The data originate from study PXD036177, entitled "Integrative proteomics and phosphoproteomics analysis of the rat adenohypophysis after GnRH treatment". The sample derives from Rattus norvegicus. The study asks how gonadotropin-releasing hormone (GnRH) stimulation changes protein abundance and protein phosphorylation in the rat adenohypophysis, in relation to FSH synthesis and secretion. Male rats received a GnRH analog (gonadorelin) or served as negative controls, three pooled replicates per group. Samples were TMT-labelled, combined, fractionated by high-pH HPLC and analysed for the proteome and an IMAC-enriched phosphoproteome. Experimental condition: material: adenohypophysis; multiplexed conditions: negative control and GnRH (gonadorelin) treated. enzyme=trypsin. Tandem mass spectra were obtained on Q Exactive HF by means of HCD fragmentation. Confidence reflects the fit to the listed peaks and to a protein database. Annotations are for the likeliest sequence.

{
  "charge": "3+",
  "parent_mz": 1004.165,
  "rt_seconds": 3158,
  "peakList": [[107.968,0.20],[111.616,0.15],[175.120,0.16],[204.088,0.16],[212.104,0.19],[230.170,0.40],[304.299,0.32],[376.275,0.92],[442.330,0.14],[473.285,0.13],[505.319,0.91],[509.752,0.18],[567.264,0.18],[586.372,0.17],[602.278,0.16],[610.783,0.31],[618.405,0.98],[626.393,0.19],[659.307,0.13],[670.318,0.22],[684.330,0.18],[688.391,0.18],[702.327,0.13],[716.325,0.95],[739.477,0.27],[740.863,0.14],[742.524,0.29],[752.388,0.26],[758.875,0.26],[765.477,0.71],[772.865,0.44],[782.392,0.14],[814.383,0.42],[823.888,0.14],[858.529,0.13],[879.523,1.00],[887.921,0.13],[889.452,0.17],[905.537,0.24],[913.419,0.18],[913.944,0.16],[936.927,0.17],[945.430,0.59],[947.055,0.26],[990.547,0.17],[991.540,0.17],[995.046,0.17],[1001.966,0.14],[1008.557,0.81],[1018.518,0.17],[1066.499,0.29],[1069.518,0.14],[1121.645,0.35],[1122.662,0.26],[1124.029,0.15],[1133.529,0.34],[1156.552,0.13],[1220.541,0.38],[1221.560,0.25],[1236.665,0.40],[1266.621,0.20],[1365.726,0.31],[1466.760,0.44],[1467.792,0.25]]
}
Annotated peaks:
m/z 376.275: y1 +K(+229.16)
m/z 505.319: y2 +E
m/z 618.405: y3 +L
m/z 765.477: y4 +F
m/z 879.523: y5 +N
m/z 1008.557: y6 +E
m/z 1121.645: y7 +L
m/z 1236.665: y8 +D
m/z 1365.726: y9 +E
m/z 1466.760: y10 +T
m/z 752.388: b4
m/z 889.452: b5 +H
m/z 509.752: b6^2+ +E
m/z 1133.529: b7 +D
m/z 567.264: b7^2+
m/z 1220.541: b8 +S
m/z 610.783: b8^2+
m/z 659.307: b9^2+ +P
m/z 716.325: b10^2+ +N
m/z 772.865: b11^2+ +L
m/z 887.921: b13^2+ +TE
m/z 945.430: b14^2+ +D
m/z 1001.966: b15^2+ +L
m/z 1066.499: b16^2+ +E
m/z 990.547: y6-H2O
m/z 991.540: y6-NH3
m/z 688.391: b4-CH4SO
m/z 1069.518: b7-CH4SO
m/z 1156.552: b8-CH4SO
m/z 814.383: b12-H2O^2+
m/z 936.927: b14-NH3^2+
m/z 212.104: internal-PN
m/z 230.170: cleaved tag
Possible peptides:
- (+229.16)-FM(+15.99)LDHEDSPNLTEDLENFLEK(+229.16) (confidence 0.99)
Elemental formula: C127[13C]8H206N28[15N]2O45S
Calculated monoisotopic mass: 3009.4683 Da
Share of listed intensity explained: 69%
Bond coverage: 17 of 20
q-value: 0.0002
From protein: Nuclear mitotic apparatus protein 1 (Numa1, F1LW91)
Location: 133-153
Precursor neutral mass: 3009.473 Da
Order not fixed by the main ion series: F1-D4